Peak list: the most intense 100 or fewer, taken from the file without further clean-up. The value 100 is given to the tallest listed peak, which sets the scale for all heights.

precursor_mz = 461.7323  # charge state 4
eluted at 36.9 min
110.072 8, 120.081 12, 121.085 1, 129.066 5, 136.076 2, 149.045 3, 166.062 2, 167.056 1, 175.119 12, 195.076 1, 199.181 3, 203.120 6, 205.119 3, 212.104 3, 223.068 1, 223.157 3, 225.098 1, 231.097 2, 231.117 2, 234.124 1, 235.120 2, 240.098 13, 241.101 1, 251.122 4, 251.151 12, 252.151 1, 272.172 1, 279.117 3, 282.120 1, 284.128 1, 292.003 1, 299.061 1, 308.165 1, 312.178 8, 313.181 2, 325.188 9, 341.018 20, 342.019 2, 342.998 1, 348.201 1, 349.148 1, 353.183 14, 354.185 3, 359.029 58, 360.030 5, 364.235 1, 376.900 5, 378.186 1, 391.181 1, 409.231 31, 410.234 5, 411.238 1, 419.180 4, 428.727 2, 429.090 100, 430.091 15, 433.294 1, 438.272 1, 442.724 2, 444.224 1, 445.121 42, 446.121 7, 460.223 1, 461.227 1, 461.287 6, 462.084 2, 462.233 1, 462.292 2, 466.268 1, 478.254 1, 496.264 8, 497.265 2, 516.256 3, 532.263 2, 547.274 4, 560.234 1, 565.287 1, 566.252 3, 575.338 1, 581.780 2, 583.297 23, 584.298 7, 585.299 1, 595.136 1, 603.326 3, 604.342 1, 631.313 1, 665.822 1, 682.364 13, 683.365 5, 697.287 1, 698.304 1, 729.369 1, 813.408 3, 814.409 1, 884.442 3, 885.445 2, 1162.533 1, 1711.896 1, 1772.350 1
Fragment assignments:
175.12  y1
312.18  y2
409.23  y3
205.12  y3^2
496.26  y4
583.30  y5
682.36  y6
813.41  y7
240.10  b2
353.18  b3
466.27  b4
603.33  b5
884.44  b8
442.72  b8^2
516.26  b9^2
581.78  b10^2
631.31  b11^2
478.25  y4-H2O
565.29  y5-H2O
729.37  b7-H2O
665.82  b12-H2O^2
212.10  a2
325.19  a3
438.27  a4
282.12  internal-HSG
364.24  internal-IIH
378.19  internal-FMV
419.18  internal-HSGH
110.07  immonium H
120.08  immonium F
121.09  immonium F+i
241.10  b2+i
313.18  y2+i
354.19  b3+i
410.23  y3+i
411.24  y3+2i
497.27  y4+i
584.30  y5+i
585.30  y5+2i
683.37  y6+i
814.41  y7+i
885.45  b8+i
Sequence: (pyro)-QQIIHSGHFMVSSPHR (confident, 99%)
Chemical formula: C81H122N26O22S; Monoisotopic mass: 1842.8948 Da; Bond coverage: 12 of 15; Protein match: MLX-interacting protein (MLXIP, Q9HAP2); Residues: 74-89; Protein's organism: Homo sapiens; Measured neutral mass: 1842.900 Da; Order not shown by the fragments: Q1-Q2, S6-H8

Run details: The sample analysed here came from Homo sapiens. Proteins were subjected to digestion with trypsin. Fragmentation by HCD.